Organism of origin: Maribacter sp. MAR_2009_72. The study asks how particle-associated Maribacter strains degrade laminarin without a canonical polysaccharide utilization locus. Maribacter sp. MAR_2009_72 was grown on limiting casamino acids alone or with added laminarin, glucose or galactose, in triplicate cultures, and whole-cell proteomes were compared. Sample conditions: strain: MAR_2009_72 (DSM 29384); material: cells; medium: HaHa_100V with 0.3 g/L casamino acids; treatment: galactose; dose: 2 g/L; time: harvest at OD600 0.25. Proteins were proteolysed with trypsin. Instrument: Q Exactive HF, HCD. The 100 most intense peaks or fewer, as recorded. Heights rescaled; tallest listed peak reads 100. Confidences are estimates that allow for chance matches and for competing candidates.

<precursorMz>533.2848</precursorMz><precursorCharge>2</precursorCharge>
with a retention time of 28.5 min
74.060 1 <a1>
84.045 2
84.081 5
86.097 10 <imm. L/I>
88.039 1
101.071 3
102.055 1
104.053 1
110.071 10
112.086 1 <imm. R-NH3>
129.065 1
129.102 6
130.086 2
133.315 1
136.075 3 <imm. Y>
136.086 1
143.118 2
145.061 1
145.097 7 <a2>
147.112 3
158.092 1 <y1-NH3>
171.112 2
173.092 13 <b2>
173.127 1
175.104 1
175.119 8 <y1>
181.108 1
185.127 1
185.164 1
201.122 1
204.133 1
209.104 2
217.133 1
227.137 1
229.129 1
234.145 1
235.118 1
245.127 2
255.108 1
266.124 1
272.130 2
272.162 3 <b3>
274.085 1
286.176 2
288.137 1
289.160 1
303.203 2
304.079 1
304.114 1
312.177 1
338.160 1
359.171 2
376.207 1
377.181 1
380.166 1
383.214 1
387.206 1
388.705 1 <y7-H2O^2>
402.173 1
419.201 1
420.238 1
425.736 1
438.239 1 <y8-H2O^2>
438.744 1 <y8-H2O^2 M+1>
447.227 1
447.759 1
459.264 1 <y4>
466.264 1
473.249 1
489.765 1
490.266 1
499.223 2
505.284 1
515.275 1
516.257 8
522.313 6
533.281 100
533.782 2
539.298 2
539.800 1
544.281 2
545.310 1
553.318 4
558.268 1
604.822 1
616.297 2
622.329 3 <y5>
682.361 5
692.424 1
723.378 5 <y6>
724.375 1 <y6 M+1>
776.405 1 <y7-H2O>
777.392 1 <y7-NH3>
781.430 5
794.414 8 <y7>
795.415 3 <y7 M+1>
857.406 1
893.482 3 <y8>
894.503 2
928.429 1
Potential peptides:
- TAVATYNGLR (90%)
Modifications: none; Theoretical neutral mass: 1064.5615 Da; Mass error: -6.0 ppm; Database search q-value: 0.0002; Residues the ladder does not order: T1-A2, N7-L9